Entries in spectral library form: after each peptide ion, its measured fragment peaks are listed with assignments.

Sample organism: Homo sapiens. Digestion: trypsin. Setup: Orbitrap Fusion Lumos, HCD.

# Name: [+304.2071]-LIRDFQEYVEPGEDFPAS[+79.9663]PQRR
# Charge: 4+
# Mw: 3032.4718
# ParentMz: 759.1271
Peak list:
1) 1841.879, 6
2) 1597.852, 12 = b10
3) 1569.857, 6 = a10
4) 1468.812, 5 = b9
5) 1443.736, 9
6) 1442.735, 6
7) 1369.741, 5 = b8
8) 1321.628, 6
9) 1206.680, 7 = b7
10) 998.503, 14 = b14 2+
11) 940.511, 6 = y8-H3PO4
12) 926.797, 9
13) 925.794, 8
14) 865.919, 7
15) 824.495, 6
16) 799.431, 50 = b10 2+
17) 793.443, 18 = y7-H3PO4
18) 785.935, 6
19) 785.484, 10 = b4-NH3
20) 776.416, 23
21) 751.421, 7
22) 739.384, 8
23) 735.411, 17 = b9 2+ 13C
24) 734.911, 13 = b9 2+
25) 734.882, 68
26) 734.631, 9 = precursor-H3PO4 4+
27) 730.380, 7
28) 696.390, 7 = y6-H3PO4
29) 685.376, 38 = b8 2+
30) 679.364, 9
31) 671.378, 7
32) 669.831, 30 = y12-H3PO4 2+
33) 637.342, 6
34) 619.331, 6
35) 603.844, 25 = b7 2+
36) 598.388, 6
37) 589.846, 6
38) 539.323, 6 = b6 2+
39) 531.383, 6 = b2
40) 528.273, 8 = y9-H3PO4 2+
41) 479.765, 12
42) 470.759, 100 = y8-H3PO4 2+
43) 461.754, 7
44) 451.320, 19
45) 418.299, 9 = b1
46) 401.759, 6 = b4 2+
47) 399.151, 35 = int PGED
48) 397.225, 38 = y7-H3PO4 2+
49) 388.712, 8
50) 388.288, 10
51) 334.724, 6
52) 313.180, 12 = y5-H3PO4 2+
53) 305.215, 11 = whole tag
54) 304.667, 10
55) 302.098, 6 = int GED
56) 284.124, 12 = int EPG
57) 278.670, 26 = y4 2+
58) 230.170, 8
59) 175.119, 22 = y1
60) 167.082, 5
61) 155.082, 9 = int PG
62) 136.076, 19 = Imm-Y
63) 120.081, 36 = Imm-F
64) 110.071, 10
Chance of being right: 99%

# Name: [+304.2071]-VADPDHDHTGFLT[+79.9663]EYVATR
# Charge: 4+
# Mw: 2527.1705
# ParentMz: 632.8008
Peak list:
1) 1239.636, 6 = y11-H3PO4
2) 1138.589, 6 = y10-H3PO4
3) 1054.512, 8 = b7
4) 934.499, 10 = y8-H3PO4
5) 907.369, 4
6) 879.374, 4
7) 849.410, 7
8) 847.420, 5
9) 821.415, 31 = y7-H3PO4
10) 802.427, 17 = b5
11) 760.301, 6
12) 749.360, 11 = b11 2+ 13C
13) 748.858, 10 = b11 2+
14) 738.378, 17 = y6
15) 735.363, 13
16) 734.861, 12
17) 726.357, 3
18) 720.368, 5 = y6-H2O
19) 675.324, 13 = b10 2+
20) 666.319, 8 = b10-H2O 2+
21) 646.813, 4 = b9 2+
22) 637.808, 4 = b9-H2O 2+
23) 609.336, 44 = y5
24) 602.773, 6
25) 602.232, 6 = int PDHDH
26) 598.966, 8
27) 598.631, 4
28) 596.290, 10 = b8 2+
29) 590.347, 100 = b3
30) 583.836, 11
31) 582.292, 8
32) 565.283, 5
33) 552.249, 4
34) 527.760, 9 = b7 2+
35) 496.733, 4
36) 490.243, 6
37) 475.320, 11 = b2
38) 465.173, 7 = int DPDH
39) 451.320, 6
40) 446.273, 42 = y4
41) 444.549, 4
42) 440.191, 6
43) 411.212, 4 = y7-H3PO4 2+
44) 404.283, 21 = b1
45) 376.288, 6 = a1
46) 376.151, 6
47) 347.204, 35 = y3
48) 330.178, 7 = y3-NH3
49) 305.215, 7 = whole tag
50) 298.176, 4
51) 276.167, 6 = y2
52) 272.172, 4
53) 259.140, 8 = y2-NH3
54) 253.093, 13 = int DH
55) 239.114, 3 = int HT
56) 235.144, 5
57) 230.170, 4
58) 213.087, 11 = int DP
59) 185.092, 4 = int DP-CO
60) 175.119, 18 = y1
61) 158.093, 5 = y1-NH3
62) 136.076, 19 = Imm-Y
63) 120.081, 19 = Imm-F
64) 110.071, 15 = Imm-H
Chance of being right: 99%

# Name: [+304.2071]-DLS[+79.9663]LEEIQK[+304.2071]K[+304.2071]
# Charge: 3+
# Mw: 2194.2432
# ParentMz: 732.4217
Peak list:
1) 1807.047, 10
2) 1805.043, 9
3) 1795.011, 14
4) 1789.034, 47
5) 1787.037, 42
6) 1785.023, 27
7) 1783.023, 22
8) 1779.000, 21
9) 1777.001, 54
10) 1775.000, 21
11) 1771.017, 10
12) 1758.986, 12 = y9-NH3
13) 1231.685, 9
14) 1214.658, 23 = b8-H3PO4
15) 1124.764, 11 = y4
16) 1104.611, 9
17) 1086.600, 26 = b7-H3PO4
18) 1011.680, 19 = y3
19) 991.526, 15
20) 980.587, 18
21) 979.583, 10
22) 978.078, 29
23) 973.516, 52 = b6-H3PO4
24) 971.581, 65
25) 970.578, 31
26) 969.072, 86
27) 968.572, 29
28) 962.575, 12
29) 960.065, 10
30) 945.522, 9
31) 934.558, 15
32) 897.037, 14
33) 883.622, 16 = y2
34) 862.484, 11
35) 844.473, 32 = b5-H3PO4
36) 839.526, 20 = y9-H3PO4 2+
37) 832.989, 13
38) 823.984, 17 = b9-H3PO4 2+
39) 748.471, 11 = y7 2+
40) 729.504, 9
41) 728.505, 9
42) 723.487, 11
43) 715.431, 31 = b4-H3PO4
44) 705.766, 54
45) 699.763, 100 = precursor-H3PO4 3+
46) 693.759, 10
47) 687.436, 13
48) 627.407, 14 = y5 2+
49) 620.357, 13
50) 602.347, 51 = b3-H3PO4
51) 562.886, 18 = y4 2+
52) 548.373, 9
53) 533.326, 25 = b2
54) 506.344, 15 = y3 2+
55) 505.331, 9 = a2
56) 451.320, 73 = y1
57) 442.315, 10 = y2 2+
58) 420.242, 100 = b1
59) 388.288, 37
60) 344.222, 20
61) 323.225, 12
62) 305.215, 61 = whole tag
63) 232.177, 24
64) 230.170, 58
Chance of being right: 99%

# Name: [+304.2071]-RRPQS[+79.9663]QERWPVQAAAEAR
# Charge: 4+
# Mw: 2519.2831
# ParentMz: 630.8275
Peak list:
1) 1098.568, 7 = y10
2) 1004.014, 4
3) 912.961, 7
4) 912.489, 17 = y9
5) 903.956, 12
6) 903.455, 5 = y16-H3PO4 2+
7) 765.065, 10
8) 764.396, 11
9) 763.074, 4
10) 759.390, 10
11) 758.721, 4
12) 755.734, 8
13) 754.730, 8
14) 751.061, 16
15) 750.059, 10
16) 749.055, 7
17) 747.405, 4
18) 744.721, 5
19) 732.730, 11
20) 732.397, 4
21) 726.727, 19
22) 726.392, 4
23) 723.399, 4
24) 721.051, 9
25) 717.396, 4
26) 716.369, 14 = y7
27) 699.341, 4 = y7-NH3
28) 683.713, 4
29) 678.037, 4
30) 666.038, 4
31) 660.033, 5
32) 654.363, 5
33) 626.821, 4
34) 612.675, 5
35) 611.087, 64
36) 610.836, 8
37) 606.831, 23
38) 606.585, 100
39) 606.334, 6 = precursor-H3PO4 4+
40) 602.328, 43
41) 602.079, 8
42) 600.581, 7
43) 598.350, 6
44) 598.330, 5
45) 596.080, 7
46) 588.310, 9 = y6
47) 546.357, 4
48) 517.273, 7 = y5
49) 498.941, 4
50) 475.320, 5
51) 456.279, 5 = b5-H3PO4 2+
52) 451.320, 7
53) 388.288, 4
54) 376.252, 5
55) 323.225, 6
56) 305.215, 7 = whole tag
57) 288.201, 4
58) 246.156, 48 = y2
59) 230.170, 4
60) 175.119, 21 = y1
61) 159.092, 7 = Imm-W
62) 158.092, 5 = y1-NH3
63) 115.087, 4
64) 110.071, 4
Chance of being right: 99%